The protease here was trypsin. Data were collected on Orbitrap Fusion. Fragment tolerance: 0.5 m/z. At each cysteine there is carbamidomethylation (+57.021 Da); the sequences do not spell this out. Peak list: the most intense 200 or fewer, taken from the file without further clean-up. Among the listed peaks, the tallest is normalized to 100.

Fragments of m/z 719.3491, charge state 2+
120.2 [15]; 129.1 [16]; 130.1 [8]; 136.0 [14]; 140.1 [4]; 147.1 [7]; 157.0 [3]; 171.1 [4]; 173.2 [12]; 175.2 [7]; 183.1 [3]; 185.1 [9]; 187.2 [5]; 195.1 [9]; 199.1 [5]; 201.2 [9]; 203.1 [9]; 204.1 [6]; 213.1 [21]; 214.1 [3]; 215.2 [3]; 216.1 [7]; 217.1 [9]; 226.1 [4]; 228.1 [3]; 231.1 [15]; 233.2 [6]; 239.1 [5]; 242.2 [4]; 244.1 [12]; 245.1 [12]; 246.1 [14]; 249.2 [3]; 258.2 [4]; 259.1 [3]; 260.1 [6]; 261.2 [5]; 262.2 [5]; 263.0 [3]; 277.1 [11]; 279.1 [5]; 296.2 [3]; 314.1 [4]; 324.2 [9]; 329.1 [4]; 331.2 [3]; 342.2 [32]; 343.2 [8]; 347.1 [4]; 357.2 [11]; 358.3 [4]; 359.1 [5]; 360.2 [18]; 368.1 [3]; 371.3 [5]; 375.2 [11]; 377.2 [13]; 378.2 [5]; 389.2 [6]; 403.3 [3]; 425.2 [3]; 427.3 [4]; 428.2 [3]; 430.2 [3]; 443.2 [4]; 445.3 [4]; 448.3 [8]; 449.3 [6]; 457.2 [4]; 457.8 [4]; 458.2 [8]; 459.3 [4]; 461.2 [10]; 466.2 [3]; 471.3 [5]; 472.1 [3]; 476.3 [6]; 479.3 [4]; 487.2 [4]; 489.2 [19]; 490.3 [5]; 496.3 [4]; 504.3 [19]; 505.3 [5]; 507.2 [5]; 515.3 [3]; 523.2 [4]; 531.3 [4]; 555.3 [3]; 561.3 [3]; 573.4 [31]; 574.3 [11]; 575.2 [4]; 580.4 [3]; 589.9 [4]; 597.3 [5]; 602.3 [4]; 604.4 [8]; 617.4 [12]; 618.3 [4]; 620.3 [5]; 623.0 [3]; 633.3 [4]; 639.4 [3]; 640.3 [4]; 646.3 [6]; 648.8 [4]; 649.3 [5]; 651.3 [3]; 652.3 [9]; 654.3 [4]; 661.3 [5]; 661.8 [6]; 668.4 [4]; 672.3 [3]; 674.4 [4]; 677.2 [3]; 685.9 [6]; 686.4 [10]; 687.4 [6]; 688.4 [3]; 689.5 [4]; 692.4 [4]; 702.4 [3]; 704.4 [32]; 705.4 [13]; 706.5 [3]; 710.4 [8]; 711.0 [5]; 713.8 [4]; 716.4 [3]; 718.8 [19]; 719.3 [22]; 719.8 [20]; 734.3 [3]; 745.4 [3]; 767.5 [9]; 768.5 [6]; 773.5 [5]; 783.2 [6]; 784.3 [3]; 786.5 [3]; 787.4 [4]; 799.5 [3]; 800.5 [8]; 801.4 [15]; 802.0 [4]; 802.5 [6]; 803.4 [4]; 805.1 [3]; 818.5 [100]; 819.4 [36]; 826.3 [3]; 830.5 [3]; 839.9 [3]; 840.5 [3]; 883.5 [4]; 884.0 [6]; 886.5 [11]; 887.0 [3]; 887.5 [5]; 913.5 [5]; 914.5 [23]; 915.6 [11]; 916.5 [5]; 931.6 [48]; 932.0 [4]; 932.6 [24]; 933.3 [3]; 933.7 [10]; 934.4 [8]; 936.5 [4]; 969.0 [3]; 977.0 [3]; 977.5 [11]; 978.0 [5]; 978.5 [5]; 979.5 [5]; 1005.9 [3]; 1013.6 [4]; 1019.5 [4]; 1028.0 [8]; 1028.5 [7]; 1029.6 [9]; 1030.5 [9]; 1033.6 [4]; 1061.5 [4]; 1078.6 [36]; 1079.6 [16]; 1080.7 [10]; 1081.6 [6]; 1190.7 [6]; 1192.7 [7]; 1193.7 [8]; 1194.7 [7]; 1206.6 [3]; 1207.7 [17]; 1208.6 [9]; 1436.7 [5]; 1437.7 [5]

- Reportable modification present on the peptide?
  None to report.

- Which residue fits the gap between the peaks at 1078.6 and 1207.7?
  The observed gap, 129.1, agrees with the residue mass of glutamate (E), 129.0.

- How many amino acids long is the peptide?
  Number of residues: 12.

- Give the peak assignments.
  [(120.2, "imm F"), (175.2, "y1"), (203.1, "a2"), (213.1, "b2-H2O"), (231.1, "b2"), (246.1, "y2"), (342.2, "b3-H2O"), (357.2, "y3-H2O"), (360.2, "b3"), (375.2, "y3"), (479.3, "a4"), (487.2, "y4-NH3"), (489.2, "b4-H2O"), (490.3, "b4-H2O isotope"), (504.3, "y4"), (505.3, "y4 isotope"), (507.2, "b4"), (604.4, "y10^2+"), (617.4, "y5"), (618.3, "y5 isotope"), (620.3, "b5"), (686.4, "y6-H2O"), (704.4, "y6"), (705.4, "y6 isotope"), (710.4, "p-H2O^2+"), (716.4, "b6-H2O"), (734.3, "b6"), (801.4, "y7-NH3"), (818.5, "y7"), (819.4, "y7 isotope"), (913.5, "y8-H2O"), (914.5, "y8-NH3"), (915.6, "y8-NH3 isotope"), (931.6, "y8"), (934.4, "b8"), (1078.6, "y9"), (1079.6, "y9 isotope"), (1190.7, "y10-NH3"), (1192.7, "b10"), (1207.7, "y10"), (1208.6, "y10 isotope")]

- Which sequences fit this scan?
  ETEFLNSLEEAR - very high, 99%